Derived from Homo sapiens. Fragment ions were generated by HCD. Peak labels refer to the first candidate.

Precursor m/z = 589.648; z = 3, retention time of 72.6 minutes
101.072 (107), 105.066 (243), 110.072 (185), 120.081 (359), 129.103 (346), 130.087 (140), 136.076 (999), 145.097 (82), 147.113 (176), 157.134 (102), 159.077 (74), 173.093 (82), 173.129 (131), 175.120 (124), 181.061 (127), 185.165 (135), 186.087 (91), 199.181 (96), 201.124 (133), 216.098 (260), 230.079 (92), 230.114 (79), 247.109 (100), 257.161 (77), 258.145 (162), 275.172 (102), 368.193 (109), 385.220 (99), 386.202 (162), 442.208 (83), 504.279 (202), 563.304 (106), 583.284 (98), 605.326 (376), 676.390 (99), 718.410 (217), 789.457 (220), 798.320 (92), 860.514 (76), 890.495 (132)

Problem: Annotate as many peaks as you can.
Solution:
y(1)+ +K: 147.113
y(2)+ +Q: 275.172
y(4)+ +TQ: 504.279
y(5)+ +T: 605.326
y(6)+ +L: 718.410
y(8)+ +TA: 890.495
b(2)+ +SQ: 216.098
y(1)-H2O+: 129.103
y(1)-NH3+: 130.087
y(2)-H2O+: 257.161
y(2)-NH3+: 258.145
y(3)-H2O+: 385.220
y(3)-NH3+: 386.202
b(7)-H2O+: 583.284
int(TA-CO): 145.097
int(TA): 173.093
int(LS-CO): 173.129
int(QG): 186.087
int(LS): 201.124
int(TQ): 230.114
immonium Q: 101.072
immonium Y: 136.076

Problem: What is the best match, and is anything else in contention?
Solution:
#1 SQGGALSLYTALTTQQK (99%)

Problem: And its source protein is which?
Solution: Acyl-protein thioesterase 1 (LYPLA1, O75608), residues 119 to 135.

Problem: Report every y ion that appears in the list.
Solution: y1, y2, y4, y5, y6 and y8.